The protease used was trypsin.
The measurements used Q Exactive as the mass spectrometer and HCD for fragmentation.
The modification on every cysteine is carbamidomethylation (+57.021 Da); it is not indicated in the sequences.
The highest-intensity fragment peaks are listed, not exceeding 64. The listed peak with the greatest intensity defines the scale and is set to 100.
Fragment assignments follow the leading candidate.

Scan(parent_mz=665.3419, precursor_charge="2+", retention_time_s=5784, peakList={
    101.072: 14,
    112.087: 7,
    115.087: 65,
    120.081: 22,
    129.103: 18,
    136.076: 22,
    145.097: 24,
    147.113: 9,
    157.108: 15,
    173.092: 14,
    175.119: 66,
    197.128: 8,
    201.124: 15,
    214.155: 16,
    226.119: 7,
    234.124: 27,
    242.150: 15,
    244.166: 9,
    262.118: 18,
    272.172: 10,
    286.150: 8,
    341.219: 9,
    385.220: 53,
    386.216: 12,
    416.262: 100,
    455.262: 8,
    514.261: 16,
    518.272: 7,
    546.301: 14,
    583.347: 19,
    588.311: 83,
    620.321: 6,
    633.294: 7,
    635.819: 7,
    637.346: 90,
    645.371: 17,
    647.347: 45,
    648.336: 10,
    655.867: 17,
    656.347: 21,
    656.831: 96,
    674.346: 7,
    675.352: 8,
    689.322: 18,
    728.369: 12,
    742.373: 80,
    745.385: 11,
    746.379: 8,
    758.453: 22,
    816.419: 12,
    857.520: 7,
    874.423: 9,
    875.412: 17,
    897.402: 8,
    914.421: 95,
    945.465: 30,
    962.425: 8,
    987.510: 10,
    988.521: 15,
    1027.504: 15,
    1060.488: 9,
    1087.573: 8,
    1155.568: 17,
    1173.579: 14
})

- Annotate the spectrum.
  175.119 is y1 +R; 416.262 is y3 +LQ; 588.311 is y5 +GD; 816.419 is y7 +ID; 945.465 is y8 +E; 1060.488 is y9 +D; 1173.579 is y10 +L; 385.220 is b3 +RLD; 514.261 is b4 +E; 742.373 is b6 +ID; 914.421 is b8 +GD; 1027.504 is b9 +L; 1155.568 is b10 +Q; 157.108 is y1-H2O; 286.150 is y2-NH3; 897.402 is b8-NH3; 656.831 is parent-NH3++; 101.072 is imm Q; 112.087 is imm R-NH3

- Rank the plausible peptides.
  * RLDEIDGDLQR (secure)
Apparently also in the isolation window: QLVLEASSGGAAPK, charge 2, m/z 664.36; its peaks: 147.113 is y1; 242.150 is b2; 244.166 is y2; 341.219 is b3; 583.347 is b5; 674.346 is y8; 745.385 is y9; 874.423 is y10; 987.510 is y11